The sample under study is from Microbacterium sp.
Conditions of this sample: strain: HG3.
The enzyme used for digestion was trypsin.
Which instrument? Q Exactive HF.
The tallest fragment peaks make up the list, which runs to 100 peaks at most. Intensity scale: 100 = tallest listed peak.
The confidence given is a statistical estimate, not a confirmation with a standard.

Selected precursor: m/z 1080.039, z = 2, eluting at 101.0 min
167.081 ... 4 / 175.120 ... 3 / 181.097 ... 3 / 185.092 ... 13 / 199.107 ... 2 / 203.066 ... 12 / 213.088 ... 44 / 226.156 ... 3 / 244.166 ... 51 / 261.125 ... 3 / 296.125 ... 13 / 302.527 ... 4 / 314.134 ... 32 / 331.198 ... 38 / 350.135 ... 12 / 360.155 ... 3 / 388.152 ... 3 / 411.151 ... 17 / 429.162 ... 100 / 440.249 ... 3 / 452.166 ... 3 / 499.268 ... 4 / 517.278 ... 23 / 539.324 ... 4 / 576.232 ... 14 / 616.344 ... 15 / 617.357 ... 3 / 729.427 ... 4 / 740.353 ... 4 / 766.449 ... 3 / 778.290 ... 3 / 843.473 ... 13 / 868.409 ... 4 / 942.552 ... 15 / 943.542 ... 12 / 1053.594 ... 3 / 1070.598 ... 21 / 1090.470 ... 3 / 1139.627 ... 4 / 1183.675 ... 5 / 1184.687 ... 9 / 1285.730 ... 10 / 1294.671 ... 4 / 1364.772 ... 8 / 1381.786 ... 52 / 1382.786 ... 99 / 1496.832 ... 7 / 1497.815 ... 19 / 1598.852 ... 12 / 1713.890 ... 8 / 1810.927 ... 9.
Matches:
1. SDFPDTDPTLQVNLVWSPK (0.99)
Modified residues: none
Elemental formula: C98H147N23O32
Share of listed intensity explained: 54%
Residues whose order the peaks leave open: S1-D2, P4-D7, P8-T9, Q11-V12, P18-K19
What each peak is: b2 at 203.07; y2-18 at 226.16; y2 at 244.17; int(PDT-18) at 296.13; int(PDT) at 314.13; y3 at 331.20; b3 at 350.14; int(DFP) at 360.16; int(PDTD) at 429.16; int(PTLQ) at 440.25; y4-18 at 499.27; y4 at 517.28; y5 at 616.34; y6 at 729.43; b7 at 778.29; y7 at 843.47; y9 at 1070.60; y10 at 1183.68; y12 at 1381.79